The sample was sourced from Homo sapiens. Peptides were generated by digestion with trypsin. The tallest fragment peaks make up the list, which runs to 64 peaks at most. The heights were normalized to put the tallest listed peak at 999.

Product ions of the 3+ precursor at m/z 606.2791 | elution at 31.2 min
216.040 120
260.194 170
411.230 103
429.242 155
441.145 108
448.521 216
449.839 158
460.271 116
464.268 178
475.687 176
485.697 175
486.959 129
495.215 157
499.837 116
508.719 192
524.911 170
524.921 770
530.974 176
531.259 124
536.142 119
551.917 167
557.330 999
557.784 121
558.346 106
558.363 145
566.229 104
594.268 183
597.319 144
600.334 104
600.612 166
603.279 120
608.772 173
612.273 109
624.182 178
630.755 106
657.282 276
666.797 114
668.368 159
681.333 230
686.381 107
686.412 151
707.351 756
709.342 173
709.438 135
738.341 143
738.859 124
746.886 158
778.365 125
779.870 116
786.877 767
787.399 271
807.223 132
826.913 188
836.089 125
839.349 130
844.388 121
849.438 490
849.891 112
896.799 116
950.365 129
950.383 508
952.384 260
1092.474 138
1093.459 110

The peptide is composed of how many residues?
It contains 14 residues.

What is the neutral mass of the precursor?
Multiplying (m/z − 1.00728) by 3 gives a neutral mass of 1815.815 Da.

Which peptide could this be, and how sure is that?
1. EDPNRLY(ph)YEPAELK - 0.99

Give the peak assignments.
260.194 y2, 460.271 y4, 557.330 y5, 686.381 y6, 849.438 y7, 1092.474 y8, 603.279 y9++, 681.333 y10++, 738.341 y11++, 786.877 y12++, 524.921 y12+++, 844.388 y13++, 612.273 b5, 566.229 b8++, 630.755 b9++, 668.368 y6-H2O, 778.365 y12-NH3++, 594.268 b5-H2O, 707.351 b6-H2O, 950.383 b7-H2O, 475.687 b7-H2O++, 600.612 parent-NH3+++, 536.142 Y(ph)YE internal